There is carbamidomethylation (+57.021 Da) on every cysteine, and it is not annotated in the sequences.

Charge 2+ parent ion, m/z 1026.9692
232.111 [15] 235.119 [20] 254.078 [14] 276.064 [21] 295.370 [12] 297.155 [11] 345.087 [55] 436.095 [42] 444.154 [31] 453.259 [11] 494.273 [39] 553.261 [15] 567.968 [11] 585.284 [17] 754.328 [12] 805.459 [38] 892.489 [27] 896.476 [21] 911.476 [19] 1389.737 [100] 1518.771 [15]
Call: DCCVEPGTELSPTLPHQL, probability 90%
Chemical formula: C86H137N23O31S2
Explained intensity: 59%
Measured neutral mass: 2051.924 Da
Order not fixed by the main ion series: D1-C2, P6-L10, P12-L14, P15-L18
Annotation:
494.27 → y4
805.46 → y7
892.49 → y8
1389.74 → y13
1518.77 → y14
276.06 → b2
436.10 → b3
235.12 → internal-PH
585.28 → internal-PGTELS

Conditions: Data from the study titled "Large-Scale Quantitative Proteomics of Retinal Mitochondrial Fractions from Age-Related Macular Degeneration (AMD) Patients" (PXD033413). The sample material stems from Homo sapiens. Conditions of this sample: material: retinal pigment epithelium, organelle-enriched fraction; clinical group: early AMD (Minnesota Grading System stage 2). Protease for the digest: trypsin. The instrument used was Orbitrap Fusion Lumos.